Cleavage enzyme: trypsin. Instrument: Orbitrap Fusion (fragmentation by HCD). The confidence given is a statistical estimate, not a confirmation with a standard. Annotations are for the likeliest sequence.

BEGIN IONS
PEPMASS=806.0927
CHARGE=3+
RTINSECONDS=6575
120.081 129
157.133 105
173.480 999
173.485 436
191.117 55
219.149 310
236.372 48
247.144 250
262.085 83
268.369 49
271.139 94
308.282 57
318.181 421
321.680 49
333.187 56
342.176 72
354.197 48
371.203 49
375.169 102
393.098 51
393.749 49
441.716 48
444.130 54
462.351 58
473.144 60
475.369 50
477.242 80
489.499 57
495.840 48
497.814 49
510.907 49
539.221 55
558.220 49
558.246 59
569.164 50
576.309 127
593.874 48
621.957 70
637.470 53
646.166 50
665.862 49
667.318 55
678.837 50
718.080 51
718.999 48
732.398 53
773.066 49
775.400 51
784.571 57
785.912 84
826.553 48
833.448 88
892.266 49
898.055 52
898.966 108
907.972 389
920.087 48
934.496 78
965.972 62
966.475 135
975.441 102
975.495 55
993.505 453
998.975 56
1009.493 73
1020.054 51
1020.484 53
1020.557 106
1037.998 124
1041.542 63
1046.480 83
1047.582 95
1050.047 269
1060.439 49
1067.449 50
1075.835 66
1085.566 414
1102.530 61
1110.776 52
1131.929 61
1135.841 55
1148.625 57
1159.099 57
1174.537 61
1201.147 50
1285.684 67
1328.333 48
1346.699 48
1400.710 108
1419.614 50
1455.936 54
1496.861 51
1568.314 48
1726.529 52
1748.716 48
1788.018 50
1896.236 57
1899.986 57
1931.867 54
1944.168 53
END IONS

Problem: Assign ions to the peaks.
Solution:
- 333.187: y(3) +TGR
- 477.242: y(5) +SG
- 576.309: y(6) +V
- 732.398: y(8) +GV
- 833.448: y(9) +T
- 934.496: y(10) +T
- 1047.582: y(11) +L
- 1148.625: y(12) +T
- 1285.684: y(13) +H
- 1400.710: y(14) +D
- 785.912: y(16)²⁺ +GL
- 907.972: y(18)²⁺ +PF
- 993.505: y(20)²⁺ +GN
- 1050.047: y(21)²⁺ +I
- 1085.566: y(22)²⁺ +A
- 1159.099: y(23)²⁺ +F
- 773.066: y(23)³⁺
- 247.144: b(2) +VF
- 318.181: b(3) +A
- 898.966: y(18)-H2O²⁺
- 1041.542: y(21)-NH3²⁺
- 219.149: a(2)
- 667.318: internal PFGLDH
- 120.081: F immonium

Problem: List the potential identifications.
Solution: VFAIGNPFGLDHTLTTGVVSGTGR
Confidence: 99%
Looks chimeric with: AAAGAGSGSGSEILLQAFNWESHR, charge 3, m/z 806.06; its peaks: b(4) 271.139, b(5) 342.176, y(7) 975.441, y(8) 1046.480, y(9) 1174.537